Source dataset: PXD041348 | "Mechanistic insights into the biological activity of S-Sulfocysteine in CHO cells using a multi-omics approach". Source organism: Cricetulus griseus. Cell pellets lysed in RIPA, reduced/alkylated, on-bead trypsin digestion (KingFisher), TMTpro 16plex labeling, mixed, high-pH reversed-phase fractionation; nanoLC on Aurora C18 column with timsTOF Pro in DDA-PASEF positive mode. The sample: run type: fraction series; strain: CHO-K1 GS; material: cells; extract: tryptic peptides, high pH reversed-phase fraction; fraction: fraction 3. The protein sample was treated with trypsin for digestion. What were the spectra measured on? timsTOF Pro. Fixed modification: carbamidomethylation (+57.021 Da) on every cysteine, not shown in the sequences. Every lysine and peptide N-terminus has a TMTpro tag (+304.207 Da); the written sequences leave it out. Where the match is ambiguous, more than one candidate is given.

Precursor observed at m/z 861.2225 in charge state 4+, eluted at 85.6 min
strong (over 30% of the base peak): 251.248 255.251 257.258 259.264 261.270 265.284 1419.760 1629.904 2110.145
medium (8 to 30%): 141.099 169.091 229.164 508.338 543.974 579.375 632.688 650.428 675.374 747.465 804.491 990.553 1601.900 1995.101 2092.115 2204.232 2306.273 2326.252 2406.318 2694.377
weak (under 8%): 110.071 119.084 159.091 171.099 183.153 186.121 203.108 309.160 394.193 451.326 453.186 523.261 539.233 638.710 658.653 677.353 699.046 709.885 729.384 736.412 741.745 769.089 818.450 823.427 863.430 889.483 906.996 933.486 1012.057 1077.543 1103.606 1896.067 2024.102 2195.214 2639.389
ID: TEGHEEKPLPPAQSLTQEGGPAAGK
Estimated probability: 99%
Other candidates: n/a
Elemental formula: C132[13C]21H248N34[15N]6O48; Precursor mass error: -3.3 ppm; Order not shown by the fragments: T1-H4, E5-K7, P8-L9, P10-Q13, T16-Q17, E18-G19, P21-A22
Labelled peaks:
m/z 451.326: y1+
m/z 508.338: y2+
m/z 579.375: y3+
m/z 747.465: y5+
m/z 804.491: y6+
m/z 990.553: y8+
m/z 906.996: y16++
m/z 729.384: b4+
m/z 1419.760: b7+
m/z 1629.904: b9+
m/z 543.974: b9+++
m/z 1012.057: b13++
m/z 2110.145: b14+
m/z 741.745: b15+++
m/z 2092.115: b14-H2O+
m/z 1103.606: b15-NH3++
m/z 2306.273: b16-H2O+
m/z 110.071: immonium H